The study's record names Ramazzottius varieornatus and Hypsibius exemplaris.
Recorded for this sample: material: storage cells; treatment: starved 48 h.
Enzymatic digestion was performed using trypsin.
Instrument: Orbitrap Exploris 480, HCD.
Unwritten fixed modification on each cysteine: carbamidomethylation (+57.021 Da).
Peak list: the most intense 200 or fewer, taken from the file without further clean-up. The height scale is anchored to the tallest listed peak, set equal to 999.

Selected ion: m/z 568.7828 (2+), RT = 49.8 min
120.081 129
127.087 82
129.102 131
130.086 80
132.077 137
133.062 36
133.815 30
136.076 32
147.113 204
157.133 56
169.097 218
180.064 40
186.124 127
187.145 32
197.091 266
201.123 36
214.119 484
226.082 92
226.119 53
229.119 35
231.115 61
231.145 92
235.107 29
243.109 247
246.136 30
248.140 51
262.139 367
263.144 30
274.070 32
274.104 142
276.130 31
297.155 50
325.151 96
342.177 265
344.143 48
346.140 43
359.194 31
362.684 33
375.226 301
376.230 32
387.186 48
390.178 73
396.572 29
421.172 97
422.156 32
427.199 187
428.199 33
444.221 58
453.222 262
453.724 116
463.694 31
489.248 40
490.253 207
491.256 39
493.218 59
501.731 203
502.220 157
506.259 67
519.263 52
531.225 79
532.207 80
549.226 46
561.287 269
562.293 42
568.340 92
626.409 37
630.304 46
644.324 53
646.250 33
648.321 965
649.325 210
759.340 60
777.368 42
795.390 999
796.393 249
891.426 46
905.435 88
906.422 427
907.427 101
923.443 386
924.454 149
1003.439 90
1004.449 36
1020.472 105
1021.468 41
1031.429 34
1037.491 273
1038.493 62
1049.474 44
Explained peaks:
m/z 120.081: immonium F
m/z 129.102: y1-H2O
m/z 130.086: y1-NH3
m/z 147.113: y1
m/z 186.124: a2
m/z 197.091: b2-NH3
m/z 201.123: internal-DI-CO
m/z 214.119: b2
m/z 229.119: internal-DI
m/z 235.107: internal-FS
m/z 243.109: internal-NQ
m/z 262.139: y2
m/z 263.144: y2 isotope
m/z 274.104: internal-SAD
m/z 325.151: b3-NH3
m/z 342.177: b3
m/z 344.143: internal-DID
m/z 375.226: y3
m/z 376.230: y3 isotope
m/z 387.186: internal-SADI
m/z 390.178: internal-NQF
m/z 421.172: internal-FSAD
m/z 453.222: y8-H2O++
m/z 453.724: y8-H2O++ isotope
m/z 489.248: b4
m/z 490.253: y4
m/z 491.256: y4 isotope
m/z 561.287: y5
m/z 562.293: y5 isotope
m/z 630.304: y6-H2O
m/z 648.321: y6
m/z 649.325: y6 isotope
m/z 795.390: y7
m/z 796.393: y7 isotope
m/z 905.435: y8-H2O
m/z 906.422: y8-NH3
m/z 907.427: y8-NH3 isotope
m/z 923.443: y8
m/z 924.454: y8 isotope
m/z 1020.472: y9-NH3
m/z 1021.468: y9-NH3 isotope
m/z 1037.491: y9
m/z 1038.493: y9 isotope
Suggested sequence: VNQFSADIDK
Probability: 99%
Modifications: none
Precursor error: +0.1 ppm
Species: Ramazzottius varieornatus
Neutral mass: 1135.551 Da